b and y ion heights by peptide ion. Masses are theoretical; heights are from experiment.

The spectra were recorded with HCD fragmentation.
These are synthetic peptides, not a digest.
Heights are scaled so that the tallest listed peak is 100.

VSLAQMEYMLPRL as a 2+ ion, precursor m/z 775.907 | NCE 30
187.108, 17 [b2]
288.203, 8 [y2]
300.192, 19 [b3]
371.229, 20 [b4]
385.256, 100 [y3]
498.340, 41 [y4]
499.287, 8 [b5]
629.380, 36 [y5]
759.371, 5 [b7]
792.444, 58 [y6]
921.486, 77 [y7]
1052.527, 99 [y8]
1180.585, 71 [y9]
1251.622, 52 [y10]
1364.707, 8 [y11]
1451.739, 7 [y12]

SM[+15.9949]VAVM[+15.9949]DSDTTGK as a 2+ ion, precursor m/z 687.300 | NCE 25
204.134, 9 [y2]
235.075, 100 [b2]
305.182, 7 [y3]
334.143, 61 [b3]
405.180, 49 [b4]
406.230, 6 [y4]
485.213, 3 [y9++]
504.249, 23 [b5]
520.732, 1 [y10++]
521.257, 3 [y5]
570.266, 17 [y11++]
608.289, 9 [y6]
643.784, 6 [y12++]
651.284, 6 [b6]
723.316, 20 [y7]
766.311, 3 [b7]
853.343, 1 [b8]
870.351, 62 [y8]
968.370, 1 [b9]
969.419, 55 [y9]
1040.456, 71 [y10]
1139.525, 52 [y11]
1170.465, 1 [b11]

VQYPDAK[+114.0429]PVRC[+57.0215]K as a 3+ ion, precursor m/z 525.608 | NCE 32
147.113, 3 [y1]
228.134, 43 [b2]
307.143, 3 [y2]
330.187, 2 [y5++]
391.198, 4 [b3]
451.255, 3 [y6++]
463.245, 7 [y3]
486.774, 17 [y7++]
544.287, 12 [y8++]
562.313, 2 [y4]
592.814, 100 [y9++]
659.366, 63 [y5]
674.346, 61 [y10++]
738.375, 3 [y11++]
901.504, 7 [y6]
972.541, 10 [y7]
1087.568, 11 [y8]
1184.620, 6 [y9]

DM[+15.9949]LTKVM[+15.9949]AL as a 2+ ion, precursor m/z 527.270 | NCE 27
132.102, 17 [y1]
203.139, 29 [y2]
263.070, 96 [b2]
350.174, 12 [y3]
376.154, 18 [b3]
426.204, 16 [b7++]
449.243, 7 [y4]
461.722, 18 [b8++]
469.756, 6 [y8++]
477.201, 12 [b4]
577.338, 19 [y5]
605.296, 2 [b5]
678.385, 73 [y6]
704.365, 12 [b6]
791.470, 100 [y7]
851.400, 22 [b7]
922.437, 20 [b8]